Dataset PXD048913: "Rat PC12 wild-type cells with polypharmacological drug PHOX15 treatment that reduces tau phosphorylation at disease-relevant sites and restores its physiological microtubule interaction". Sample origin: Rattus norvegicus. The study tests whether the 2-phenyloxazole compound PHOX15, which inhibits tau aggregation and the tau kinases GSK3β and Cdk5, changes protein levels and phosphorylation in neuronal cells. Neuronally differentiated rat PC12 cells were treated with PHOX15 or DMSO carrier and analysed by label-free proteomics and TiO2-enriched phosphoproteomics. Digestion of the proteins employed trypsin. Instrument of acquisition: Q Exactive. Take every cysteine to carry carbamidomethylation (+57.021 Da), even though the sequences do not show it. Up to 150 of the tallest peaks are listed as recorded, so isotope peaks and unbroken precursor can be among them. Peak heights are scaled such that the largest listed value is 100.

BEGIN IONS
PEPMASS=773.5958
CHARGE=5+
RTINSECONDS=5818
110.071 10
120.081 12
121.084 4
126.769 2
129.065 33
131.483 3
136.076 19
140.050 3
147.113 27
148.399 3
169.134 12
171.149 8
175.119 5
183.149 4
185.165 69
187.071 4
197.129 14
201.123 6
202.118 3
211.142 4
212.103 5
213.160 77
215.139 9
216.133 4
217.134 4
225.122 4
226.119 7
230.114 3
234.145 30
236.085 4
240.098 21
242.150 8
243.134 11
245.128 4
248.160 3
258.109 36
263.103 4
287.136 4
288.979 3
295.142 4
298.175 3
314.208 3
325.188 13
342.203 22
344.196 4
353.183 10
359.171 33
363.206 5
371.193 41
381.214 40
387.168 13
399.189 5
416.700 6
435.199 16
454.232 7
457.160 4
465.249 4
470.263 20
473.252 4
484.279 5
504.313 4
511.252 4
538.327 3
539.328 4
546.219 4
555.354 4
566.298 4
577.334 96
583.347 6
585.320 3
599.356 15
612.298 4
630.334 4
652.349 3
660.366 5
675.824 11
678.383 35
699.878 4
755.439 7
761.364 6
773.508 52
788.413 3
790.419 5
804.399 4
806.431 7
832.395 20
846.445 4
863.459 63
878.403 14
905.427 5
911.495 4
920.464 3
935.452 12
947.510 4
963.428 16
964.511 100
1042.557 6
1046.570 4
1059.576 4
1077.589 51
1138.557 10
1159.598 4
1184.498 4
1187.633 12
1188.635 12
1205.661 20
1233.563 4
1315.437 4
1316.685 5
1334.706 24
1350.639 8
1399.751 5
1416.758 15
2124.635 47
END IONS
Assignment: RYDPTQAMPPPPPLPSQYSQPVPPLSNSSLHIHSK
Confidence: 0.90
PTMs: none
Molecular formula: C174H267N47O51S
Bond coverage: 8 of 34
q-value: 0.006
Source protein: Tight junction protein ZO-1 (Tjp1, A0A0G2K2P5)
Order taken from the database: R1-D3, P4-Q6, P9-V22, P24-H33
Peak annotations: 234.15: y2 | 147.11: y1 | 832.40: b7 | 136.08: imm Y | 963.43: b8 | 435.20: b3 | 1416.76: y13 | 110.07: imm H | 416.70: b7^2 | 761.36: b6 | 660.37: y12^2 | 1399.75: y13-NH3 | 804.40: a7 | 216.13: y2-H2O | 699.88: y13-H2O^2
Looks chimeric with: VLEQLTGQTPVFSK [z=2] - 213.16: b2 | 342.20: b3 | 381.21: y3 | 470.26: b4 | 577.33: y5 | 583.35: b5 | 678.38: y6 | 863.46: y8 | 964.51: y9 | 1077.59: y10 | 1205.66: y11